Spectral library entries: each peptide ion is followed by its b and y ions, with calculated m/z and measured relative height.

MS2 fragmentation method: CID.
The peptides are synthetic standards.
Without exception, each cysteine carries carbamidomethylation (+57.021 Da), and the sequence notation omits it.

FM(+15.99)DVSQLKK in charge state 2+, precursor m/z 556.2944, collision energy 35
275.208 808 "y2"
295.111 1308 "b2"
302.195 87 "y5(2+)"
388.292 720 "y3"
409.243 861 "y7(2+)"
410.138 3137 "b3"
482.760 2344 "y8(2+)"
483.242 2030 "b8(2+)"
509.206 1531 "b4"
516.350 1645 "y4"
596.238 311 "b5"
603.382 3352 "y5"
702.451 3718 "y6"
724.297 590 "b6"
817.478 9999 "y7"
837.381 1512 "b7"
964.513 965 "y8"
965.476 4245 "b8"

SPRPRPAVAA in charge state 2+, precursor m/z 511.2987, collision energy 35
161.092 1066 "y2"
185.092 255 "b2"
260.160 235 "y3"
292.679 16 "y6(2+)"
297.677 449 "b5(2+)"
331.198 84 "y4"
341.193 1466 "b3"
341.206 1466 "y7(2+)"
346.204 207 "b6(2+)"
381.722 1522 "b7(2+)"
419.256 2881 "y8(2+)"
428.250 1904 "y5"
431.256 2440 "b8(2+)"
438.246 862 "b4"
466.775 8861 "b9(2+)"
467.783 2761 "y9(2+)"
584.352 200 "y6"
594.347 1907 "b5"
681.404 9999 "y7"
691.400 327 "b6"
762.437 76 "b7"
837.505 30 "y8"
861.505 114 "b8"
934.558 18 "y9"

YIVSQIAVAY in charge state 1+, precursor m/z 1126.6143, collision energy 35
352.187 11 "y3"
376.223 76 "b3"
423.224 13 "y4"
463.255 60 "b4"
536.308 55 "y5"
591.314 293 "b5"
664.366 99 "y6"
704.398 974 "b6"
751.398 142 "y7"
775.435 2502 "b7"
850.467 88 "y8"
874.503 9091 "b8"
945.540 9999 "b9"
963.551 15 "y9"